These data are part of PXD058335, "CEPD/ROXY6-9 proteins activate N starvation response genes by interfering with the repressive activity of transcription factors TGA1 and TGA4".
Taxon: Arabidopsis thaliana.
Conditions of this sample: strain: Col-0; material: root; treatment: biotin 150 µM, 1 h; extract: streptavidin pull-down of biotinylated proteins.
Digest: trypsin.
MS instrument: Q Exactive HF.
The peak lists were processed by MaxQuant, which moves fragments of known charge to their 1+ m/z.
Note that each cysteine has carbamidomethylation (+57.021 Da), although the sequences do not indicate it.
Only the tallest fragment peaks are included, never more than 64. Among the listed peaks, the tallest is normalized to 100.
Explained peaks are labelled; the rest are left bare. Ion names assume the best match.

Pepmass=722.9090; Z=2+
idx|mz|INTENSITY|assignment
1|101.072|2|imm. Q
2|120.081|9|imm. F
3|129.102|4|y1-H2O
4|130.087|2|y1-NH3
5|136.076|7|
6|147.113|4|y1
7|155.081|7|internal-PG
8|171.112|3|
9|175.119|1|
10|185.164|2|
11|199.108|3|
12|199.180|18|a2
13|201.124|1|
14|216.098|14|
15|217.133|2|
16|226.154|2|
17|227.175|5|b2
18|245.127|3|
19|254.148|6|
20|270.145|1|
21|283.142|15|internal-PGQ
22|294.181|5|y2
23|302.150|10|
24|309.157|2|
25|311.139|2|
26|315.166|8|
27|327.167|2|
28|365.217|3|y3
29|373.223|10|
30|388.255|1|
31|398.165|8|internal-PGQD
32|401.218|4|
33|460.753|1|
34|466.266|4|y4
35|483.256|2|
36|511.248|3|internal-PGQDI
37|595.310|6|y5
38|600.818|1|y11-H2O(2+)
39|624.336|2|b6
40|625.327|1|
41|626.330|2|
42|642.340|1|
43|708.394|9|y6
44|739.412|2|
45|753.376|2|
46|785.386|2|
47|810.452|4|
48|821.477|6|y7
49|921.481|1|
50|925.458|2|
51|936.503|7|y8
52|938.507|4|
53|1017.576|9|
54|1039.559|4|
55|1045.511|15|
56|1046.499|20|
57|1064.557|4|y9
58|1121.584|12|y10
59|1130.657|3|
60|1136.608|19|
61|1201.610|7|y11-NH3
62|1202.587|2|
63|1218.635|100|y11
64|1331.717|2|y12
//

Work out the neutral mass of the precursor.
With 1.00728 as the proton mass, (m/z − 1.00728) × 2 = 1443.803 Da.

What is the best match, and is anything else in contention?
IIPGQDIIETAFK
How sure: 99%

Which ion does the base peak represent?
m/z 1218.635 is labelled y11, which refers to the last 11 residues (PGQDIIETAFK), charge 1+.